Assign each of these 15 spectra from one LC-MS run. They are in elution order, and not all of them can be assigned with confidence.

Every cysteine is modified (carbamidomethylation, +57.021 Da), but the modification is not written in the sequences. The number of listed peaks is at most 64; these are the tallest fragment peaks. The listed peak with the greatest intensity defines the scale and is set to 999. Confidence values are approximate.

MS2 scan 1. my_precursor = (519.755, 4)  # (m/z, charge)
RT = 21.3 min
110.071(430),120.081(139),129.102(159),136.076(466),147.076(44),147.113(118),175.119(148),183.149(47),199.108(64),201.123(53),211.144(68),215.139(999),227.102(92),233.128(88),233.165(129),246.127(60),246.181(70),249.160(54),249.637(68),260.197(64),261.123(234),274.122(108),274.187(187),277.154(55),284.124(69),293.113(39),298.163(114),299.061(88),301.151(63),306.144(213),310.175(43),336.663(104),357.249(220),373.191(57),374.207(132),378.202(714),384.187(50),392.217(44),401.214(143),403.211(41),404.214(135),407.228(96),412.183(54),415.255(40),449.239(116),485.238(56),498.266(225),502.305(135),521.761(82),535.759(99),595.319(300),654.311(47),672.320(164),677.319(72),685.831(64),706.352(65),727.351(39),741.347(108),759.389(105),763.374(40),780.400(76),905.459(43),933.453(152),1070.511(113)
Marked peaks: y1 (175.119); y3 (401.214); y4 (498.266); y4²⁺ (249.637); y5 (595.319); y5²⁺ (298.163); y7 (780.400); b9 (933.453); b10 (1070.511); b10²⁺ (535.759); b13²⁺ (677.319); b14²⁺ (741.347); y3-NH3 (384.187); y6-NH3 (706.352); y7-NH3 (763.374); a2 (147.076); a9 (905.459); internal-PEG (284.124); internal-PEGQ (412.183); imm(H) (110.071)
Hits:
#1 SSHPREPAAHPEGQPPPER (prob. 0.90)
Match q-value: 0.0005
Organism: Bos taurus

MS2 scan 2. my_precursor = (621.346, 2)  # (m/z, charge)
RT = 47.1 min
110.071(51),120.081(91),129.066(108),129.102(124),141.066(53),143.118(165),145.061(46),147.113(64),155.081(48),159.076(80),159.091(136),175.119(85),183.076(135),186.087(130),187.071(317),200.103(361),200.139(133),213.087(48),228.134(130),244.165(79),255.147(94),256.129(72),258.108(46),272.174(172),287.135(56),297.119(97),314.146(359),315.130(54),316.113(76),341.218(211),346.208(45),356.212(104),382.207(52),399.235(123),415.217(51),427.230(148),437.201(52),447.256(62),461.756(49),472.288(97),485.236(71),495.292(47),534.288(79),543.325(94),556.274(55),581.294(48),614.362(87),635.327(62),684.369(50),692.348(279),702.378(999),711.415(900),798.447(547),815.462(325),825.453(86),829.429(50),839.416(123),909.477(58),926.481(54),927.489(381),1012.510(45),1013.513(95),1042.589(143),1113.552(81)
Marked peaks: y1 (147.113); y4 (346.208); y5 (447.256); y6 (534.288); y8 (702.378); y9 (815.462); y11 (1042.589); b2 (200.103); b3 (314.146); b4 (427.230); y1-H2O (129.102); y2-H2O (200.139); y8-H2O (684.369); b2-NH3 (183.076); b3-NH3 (297.119); a4 (399.235); internal-PAS (256.129); internal-NII (341.218); internal-PASTGA (485.236)
Hits:
#1 AQNIIPASTGAAK (prob. 0.99)
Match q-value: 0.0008
Organism: Bos taurus

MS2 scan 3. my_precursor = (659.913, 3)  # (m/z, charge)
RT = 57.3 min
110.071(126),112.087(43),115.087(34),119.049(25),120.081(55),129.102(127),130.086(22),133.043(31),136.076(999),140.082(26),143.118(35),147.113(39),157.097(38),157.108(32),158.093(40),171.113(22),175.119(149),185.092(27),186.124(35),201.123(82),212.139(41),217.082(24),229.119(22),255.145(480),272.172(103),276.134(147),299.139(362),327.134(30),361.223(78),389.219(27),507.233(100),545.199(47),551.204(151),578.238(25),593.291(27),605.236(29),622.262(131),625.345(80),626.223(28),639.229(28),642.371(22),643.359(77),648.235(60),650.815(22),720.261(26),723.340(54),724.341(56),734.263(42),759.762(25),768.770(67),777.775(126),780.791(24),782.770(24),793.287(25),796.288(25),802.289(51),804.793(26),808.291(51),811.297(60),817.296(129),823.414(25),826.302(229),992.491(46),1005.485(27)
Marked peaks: y1 (175.119); y4 (507.233); y5 (622.262); y12²⁺ (648.235); y14²⁺ (734.263); y15²⁺ (777.775); y16²⁺ (826.302); y16³⁺ (551.204); b2 (327.134); y1-H2O (157.108); y1-NH3 (158.093); y5-NH3 (605.236); y12-H2O²⁺ (639.229); y15-H2O²⁺ (768.770); y16-H2O²⁺ (817.296); a2 (299.139); internal-PS-CO (157.097); internal-PS (185.092); imm(R-NH3) (112.087); imm(F) (120.081); imm(C(cam)) (133.043); imm(Y) (136.076)
Hits:
#1 YYPSGDAFASGSDDATCR with a calcium ion in place of two protons (+37.947 Da) (unlocalised) (prob. 0.40)

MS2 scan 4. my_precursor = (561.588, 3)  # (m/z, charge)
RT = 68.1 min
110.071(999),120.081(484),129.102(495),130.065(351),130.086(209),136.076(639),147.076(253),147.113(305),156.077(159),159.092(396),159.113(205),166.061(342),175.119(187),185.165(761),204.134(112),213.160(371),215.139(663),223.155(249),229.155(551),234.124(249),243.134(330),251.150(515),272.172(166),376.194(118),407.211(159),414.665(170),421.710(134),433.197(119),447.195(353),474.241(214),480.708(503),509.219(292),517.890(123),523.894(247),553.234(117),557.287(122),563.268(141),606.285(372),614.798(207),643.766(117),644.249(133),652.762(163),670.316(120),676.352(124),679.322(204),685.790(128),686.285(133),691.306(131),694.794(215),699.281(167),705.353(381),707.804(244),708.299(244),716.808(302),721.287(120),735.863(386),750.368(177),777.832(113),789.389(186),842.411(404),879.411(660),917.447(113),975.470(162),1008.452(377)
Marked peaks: y1 (147.113); y2 (204.134); y6 (691.306); y12²⁺ (716.808); y13³⁺ (523.894); b2 (251.150); b7²⁺ (447.195); y1-H2O (129.102); y1-NH3 (130.086); y12-H2O²⁺ (707.804); y12-NH3²⁺ (708.299); a2 (223.155); imm(H) (110.071); imm(F) (120.081)
Hits:
#1 LHQVTFEVPTCEGK, carrying a calcium ion in place of two protons (+37.947 Da) at an undetermined site (prob. 0.40)

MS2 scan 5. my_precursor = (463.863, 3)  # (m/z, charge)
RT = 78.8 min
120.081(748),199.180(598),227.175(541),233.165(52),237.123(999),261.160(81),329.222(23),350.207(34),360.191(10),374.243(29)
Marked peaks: -
Hits: unassigned

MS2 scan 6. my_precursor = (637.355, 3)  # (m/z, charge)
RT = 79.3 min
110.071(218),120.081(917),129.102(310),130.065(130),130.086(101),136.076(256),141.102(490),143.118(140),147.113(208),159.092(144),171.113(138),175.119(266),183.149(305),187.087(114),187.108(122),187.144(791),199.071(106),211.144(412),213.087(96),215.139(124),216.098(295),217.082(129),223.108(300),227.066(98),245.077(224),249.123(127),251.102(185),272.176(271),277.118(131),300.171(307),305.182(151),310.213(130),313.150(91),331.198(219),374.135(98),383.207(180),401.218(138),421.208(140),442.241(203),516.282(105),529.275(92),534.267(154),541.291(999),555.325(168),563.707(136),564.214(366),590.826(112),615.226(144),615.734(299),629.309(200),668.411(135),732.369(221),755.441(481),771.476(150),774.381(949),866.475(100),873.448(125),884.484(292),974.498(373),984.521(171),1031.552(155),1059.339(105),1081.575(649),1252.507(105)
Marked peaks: y1 (175.119); y9 (984.521); y10 (1081.575); y10²⁺ (541.291); y11²⁺ (590.826); b2 (251.102); b4 (421.208); a2 (223.108); imm(Y) (136.076)
Hits:
#1 SYLGVPIVPPSQQGKPSR (prob. 0.85)
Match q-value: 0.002
Organism: Bos taurus

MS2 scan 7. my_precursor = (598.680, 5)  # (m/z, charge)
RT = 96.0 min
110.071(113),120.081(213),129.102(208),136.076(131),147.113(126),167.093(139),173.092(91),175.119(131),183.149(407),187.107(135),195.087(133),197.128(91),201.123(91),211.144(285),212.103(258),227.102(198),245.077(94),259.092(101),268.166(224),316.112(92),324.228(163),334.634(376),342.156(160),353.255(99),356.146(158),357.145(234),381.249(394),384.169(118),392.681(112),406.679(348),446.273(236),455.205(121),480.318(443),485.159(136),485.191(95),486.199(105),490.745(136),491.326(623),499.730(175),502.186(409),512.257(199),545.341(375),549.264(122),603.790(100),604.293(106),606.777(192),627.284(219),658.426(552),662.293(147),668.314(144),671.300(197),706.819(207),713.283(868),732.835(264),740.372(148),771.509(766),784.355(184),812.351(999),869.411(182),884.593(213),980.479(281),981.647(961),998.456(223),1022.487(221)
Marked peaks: y1 (175.119); y4 (512.257); y5 (627.284); y6 (740.372); y7 (869.411); y8 (998.456); y8²⁺ (499.730); y9²⁺ (549.264); y10²⁺ (606.777); y11²⁺ (671.300); y12²⁺ (706.819); b2 (195.087); b9 (980.479); b9²⁺ (490.745); b11²⁺ (603.790); b12²⁺ (668.314); b13²⁺ (732.835); y11-H2O²⁺ (662.293); a2 (167.093); internal-AED (316.112); internal-PEE (356.146); internal-PEEE (485.191); imm(H) (110.071); b11²⁺ isotope (604.293)
Hits:
#1 GHGTQKEEIPEEELAEDVEEIDHAER (prob. 0.99)
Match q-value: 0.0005

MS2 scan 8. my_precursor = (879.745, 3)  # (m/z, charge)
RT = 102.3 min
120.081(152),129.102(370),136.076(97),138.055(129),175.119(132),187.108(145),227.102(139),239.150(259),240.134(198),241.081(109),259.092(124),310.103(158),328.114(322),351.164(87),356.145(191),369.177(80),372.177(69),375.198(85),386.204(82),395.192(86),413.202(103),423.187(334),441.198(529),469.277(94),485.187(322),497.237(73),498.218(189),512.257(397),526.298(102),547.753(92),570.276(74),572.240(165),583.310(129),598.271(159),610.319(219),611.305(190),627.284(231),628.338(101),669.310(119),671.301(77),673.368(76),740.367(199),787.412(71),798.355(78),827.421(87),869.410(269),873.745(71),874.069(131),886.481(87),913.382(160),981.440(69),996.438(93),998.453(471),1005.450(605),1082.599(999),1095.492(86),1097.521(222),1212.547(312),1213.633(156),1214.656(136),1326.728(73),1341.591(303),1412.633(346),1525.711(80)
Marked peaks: y1 (175.119); y3 (375.198); y4 (512.257); y5 (627.284); y6 (740.367); y7 (869.410); y8 (998.453); y9 (1097.521); y10 (1212.547); y11 (1341.591); y11²⁺ (671.301); y12 (1412.633); y13 (1525.711); y17²⁺ (1005.450); b3 (386.204); y10-NH3²⁺ (598.271); y17-H2O²⁺ (996.438); b2-H2O (239.150); b2-NH3 (240.134); b2-H2O²⁺ (120.081); b3-NH3 (369.177); b4-H2O (497.237); b4-NH3 (498.218); b5-H2O (610.319); b5-NH3 (611.305); b9-NH3 (1095.492); b9-H2O²⁺ (547.753); p-H2O³⁺ (873.745); p-NH3³⁺ (874.069); internal-PE (227.102); internal-EE-H2O (241.081); internal-EE (259.092); internal-PEE (356.145); internal-EEI (372.177); internal-PEEE (485.187); internal-PEEELA (669.310)
Hits:
#1 QKEEIPEEELAEDVEEIDHAER (prob. 0.99)
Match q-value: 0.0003

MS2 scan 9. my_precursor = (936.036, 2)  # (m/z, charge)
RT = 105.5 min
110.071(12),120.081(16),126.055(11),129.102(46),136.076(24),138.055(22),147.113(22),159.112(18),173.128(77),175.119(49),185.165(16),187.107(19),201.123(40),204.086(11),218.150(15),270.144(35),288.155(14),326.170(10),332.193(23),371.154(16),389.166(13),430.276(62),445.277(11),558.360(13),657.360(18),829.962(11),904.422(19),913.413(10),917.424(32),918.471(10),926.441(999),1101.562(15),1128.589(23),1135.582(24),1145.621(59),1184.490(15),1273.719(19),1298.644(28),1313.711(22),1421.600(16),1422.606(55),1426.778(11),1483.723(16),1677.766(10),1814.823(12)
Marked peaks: y1 (147.113); y2 (218.150); y3 (332.193); y4 (445.277); y5 (558.360); y10 (1145.621); y11 (1273.719); y16²⁺ (829.962); b13 (1313.711); b13²⁺ (657.360); y1-H2O (129.102); y2-NH3 (201.123); y10-NH3 (1128.589); a2 (185.165); imm(F) (120.081)
Hits:
#1 LVGGASLKPEFVDIINAK (prob. 0.90)
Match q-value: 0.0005
Organism: Bos taurus

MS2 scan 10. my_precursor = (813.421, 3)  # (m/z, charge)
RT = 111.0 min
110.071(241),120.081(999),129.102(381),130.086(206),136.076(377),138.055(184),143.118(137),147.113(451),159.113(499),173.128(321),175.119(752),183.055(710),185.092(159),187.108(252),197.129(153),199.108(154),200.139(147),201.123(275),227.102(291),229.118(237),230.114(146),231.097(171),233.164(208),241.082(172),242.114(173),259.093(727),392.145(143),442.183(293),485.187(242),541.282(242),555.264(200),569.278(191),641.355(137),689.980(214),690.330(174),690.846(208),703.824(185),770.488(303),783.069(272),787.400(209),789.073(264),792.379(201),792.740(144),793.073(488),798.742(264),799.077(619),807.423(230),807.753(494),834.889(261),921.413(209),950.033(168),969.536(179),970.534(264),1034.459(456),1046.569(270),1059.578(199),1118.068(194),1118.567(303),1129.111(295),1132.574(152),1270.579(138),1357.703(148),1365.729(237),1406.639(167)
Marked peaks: -
Hits: not identified

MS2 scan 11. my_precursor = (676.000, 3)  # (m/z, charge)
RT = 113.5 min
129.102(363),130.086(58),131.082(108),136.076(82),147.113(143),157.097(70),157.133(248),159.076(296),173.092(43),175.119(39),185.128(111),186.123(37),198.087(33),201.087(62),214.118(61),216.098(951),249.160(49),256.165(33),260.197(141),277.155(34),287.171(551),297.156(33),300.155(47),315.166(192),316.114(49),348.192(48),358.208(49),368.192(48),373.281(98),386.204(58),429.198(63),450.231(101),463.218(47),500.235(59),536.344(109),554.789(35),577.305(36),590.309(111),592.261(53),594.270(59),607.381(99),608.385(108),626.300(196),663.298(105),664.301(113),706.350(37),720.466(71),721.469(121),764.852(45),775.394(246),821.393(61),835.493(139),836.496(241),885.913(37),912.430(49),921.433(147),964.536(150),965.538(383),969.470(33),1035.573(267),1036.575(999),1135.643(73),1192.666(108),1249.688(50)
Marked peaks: -
Hits: no confident match

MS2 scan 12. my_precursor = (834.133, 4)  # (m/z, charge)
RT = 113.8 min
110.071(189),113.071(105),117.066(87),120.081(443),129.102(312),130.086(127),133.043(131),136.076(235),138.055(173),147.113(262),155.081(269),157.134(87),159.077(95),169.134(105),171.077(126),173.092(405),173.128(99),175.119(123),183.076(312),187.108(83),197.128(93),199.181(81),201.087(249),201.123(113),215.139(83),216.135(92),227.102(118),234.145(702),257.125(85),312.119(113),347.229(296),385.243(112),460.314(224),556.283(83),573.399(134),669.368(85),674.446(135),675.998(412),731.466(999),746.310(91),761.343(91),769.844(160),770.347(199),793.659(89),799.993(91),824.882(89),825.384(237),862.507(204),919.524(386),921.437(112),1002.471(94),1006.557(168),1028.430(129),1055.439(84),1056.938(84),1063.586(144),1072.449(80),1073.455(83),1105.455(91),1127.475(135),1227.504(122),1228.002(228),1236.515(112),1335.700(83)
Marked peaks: y1 (147.113); y2 (234.145); y3 (347.229); y4 (460.314); y5 (573.399); y6 (674.446); y7 (731.466); y8 (862.507); y9 (919.524); y10 (1006.557); y11 (1063.586); y15 (1335.700); b2 (201.087); b18²⁺ (1028.430); b19²⁺ (1056.938); b24²⁺ (1236.515); y1-H2O (129.102); y1-NH3 (130.086); y2-H2O (216.135); b2-H2O (183.076); b21-NH3²⁺ (1127.475); b24-H2O²⁺ (1227.504); b24-NH3²⁺ (1228.002); a2 (173.092); internal-GT (159.077); internal-SL-CO (173.128); internal-LT-H2O (197.128); internal-SL (201.123); internal-LT (215.139); internal-GTLL (385.243); imm(H) (110.071); imm(F) (120.081); imm(C(cam)) (133.043)
Hits:
#1 EAESCDCLQGFQLTHSLGGGTGSGMGTLLISK, carrying a sodium ion in place of a proton (+21.982 Da) at an undetermined site (prob. 0.40)

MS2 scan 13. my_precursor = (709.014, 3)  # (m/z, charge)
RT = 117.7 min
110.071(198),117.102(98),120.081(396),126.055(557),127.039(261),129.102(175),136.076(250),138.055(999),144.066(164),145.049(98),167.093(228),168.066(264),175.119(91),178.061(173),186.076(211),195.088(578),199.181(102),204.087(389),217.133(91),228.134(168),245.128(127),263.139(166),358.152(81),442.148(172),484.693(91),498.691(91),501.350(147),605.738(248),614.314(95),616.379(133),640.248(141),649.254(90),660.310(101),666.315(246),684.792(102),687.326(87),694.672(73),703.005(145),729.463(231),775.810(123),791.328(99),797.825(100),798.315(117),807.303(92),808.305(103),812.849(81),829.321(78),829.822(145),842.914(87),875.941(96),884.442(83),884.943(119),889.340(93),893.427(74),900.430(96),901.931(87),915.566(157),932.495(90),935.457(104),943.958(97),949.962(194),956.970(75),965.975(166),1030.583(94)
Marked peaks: y4 (501.350); y5 (616.379); y6 (729.463); y8 (915.566); y9 (1030.583); y16²⁺ (884.442); y17²⁺ (965.975); b2 (195.088); b3 (358.152); b8²⁺ (442.148); b9²⁺ (498.691); b11²⁺ (605.738); b12²⁺ (649.254); b15²⁺ (812.849); y1-H2O (129.102); y17-H2O²⁺ (956.970); b12-H2O²⁺ (640.248); a2 (167.093); p-H2O³⁺ (703.005); imm(H) (110.071); imm(Y) (136.076); y16²⁺ isotope (884.943)
Hits:
#1 GHYTEGAELVDSVLDVVRK, carrying a calcium ion in place of two protons (+37.947 Da) at an undetermined site (prob. 0.90)

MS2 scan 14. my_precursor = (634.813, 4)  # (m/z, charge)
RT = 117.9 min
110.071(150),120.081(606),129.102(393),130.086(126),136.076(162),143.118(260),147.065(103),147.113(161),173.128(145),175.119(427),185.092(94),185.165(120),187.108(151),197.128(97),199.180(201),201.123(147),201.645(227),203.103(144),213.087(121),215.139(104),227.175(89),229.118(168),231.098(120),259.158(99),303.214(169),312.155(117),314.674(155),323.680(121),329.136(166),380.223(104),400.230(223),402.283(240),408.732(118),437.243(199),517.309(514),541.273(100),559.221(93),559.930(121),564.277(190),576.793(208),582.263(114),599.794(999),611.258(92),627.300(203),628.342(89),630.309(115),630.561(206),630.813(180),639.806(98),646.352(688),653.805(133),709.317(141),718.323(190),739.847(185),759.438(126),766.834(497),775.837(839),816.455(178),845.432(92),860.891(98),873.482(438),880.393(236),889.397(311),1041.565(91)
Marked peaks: y1 (175.119); y2 (303.214); y3 (402.283); y3²⁺ (201.645); y4 (517.309); y4²⁺ (259.158); y5 (646.352); y5²⁺ (323.680); y6 (759.438); y6²⁺ (380.223); y7 (816.455); y7²⁺ (408.732); y8 (873.482); y8²⁺ (437.243); y16³⁺ (627.300); b2 (231.098); y5-H2O (628.342); y5-H2O²⁺ (314.674); b2-H2O (213.087); b3-H2O (312.155); a2 (203.103); p-H2O⁴⁺ (630.309); p-NH3⁴⁺ (630.561); p-NH3⁴⁺ isotope (630.813)
Hits:
#1 ETVVEVPQVTWEDIGGLEDVKR, carrying a potassium ion in place of a proton (+37.956 Da) at an undetermined site (prob. 0.40)

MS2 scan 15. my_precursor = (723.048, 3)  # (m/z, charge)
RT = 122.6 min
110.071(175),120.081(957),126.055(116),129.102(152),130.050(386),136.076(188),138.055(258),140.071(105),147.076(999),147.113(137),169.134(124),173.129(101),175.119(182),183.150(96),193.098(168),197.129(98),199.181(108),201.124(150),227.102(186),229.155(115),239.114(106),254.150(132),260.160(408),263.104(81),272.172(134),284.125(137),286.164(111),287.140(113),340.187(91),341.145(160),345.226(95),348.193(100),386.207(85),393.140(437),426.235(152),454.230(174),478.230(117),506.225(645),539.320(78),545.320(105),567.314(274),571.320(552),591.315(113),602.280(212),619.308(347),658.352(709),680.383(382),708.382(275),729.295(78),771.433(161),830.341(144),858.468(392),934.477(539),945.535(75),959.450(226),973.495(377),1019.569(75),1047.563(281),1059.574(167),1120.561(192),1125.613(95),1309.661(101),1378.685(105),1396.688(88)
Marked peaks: y1 (175.119); y3 (345.226); y5 (571.320); y5²⁺ (286.164); y6 (658.352); y7 (771.433); y8 (858.468); y9 (973.495); y10 (1120.561); b4 (545.320); b5 (708.382); b7 (934.477); b8 (1047.563); b10 (1309.661); b11 (1396.688); b11-H2O (1378.685); a5 (680.383); a8 (1019.569); internal-PEL (340.187); internal-PELFD (602.280); imm(F) (120.081); imm(Y) (136.076)
Hits:
#1 FRLQYPELFDSLSPEAVR (prob. 0.99)
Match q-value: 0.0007
Organism: Bos taurus

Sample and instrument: Derived from Bos taurus. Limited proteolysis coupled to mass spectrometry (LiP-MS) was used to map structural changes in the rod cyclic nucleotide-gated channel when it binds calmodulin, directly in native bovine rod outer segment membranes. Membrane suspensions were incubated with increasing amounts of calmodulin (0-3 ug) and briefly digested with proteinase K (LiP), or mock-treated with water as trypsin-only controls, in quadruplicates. Conditions of this sample: material: rod outer segment membranes. Digestion enzyme: trypsin. These are HCD spectra acquired on Orbitrap Exploris 480.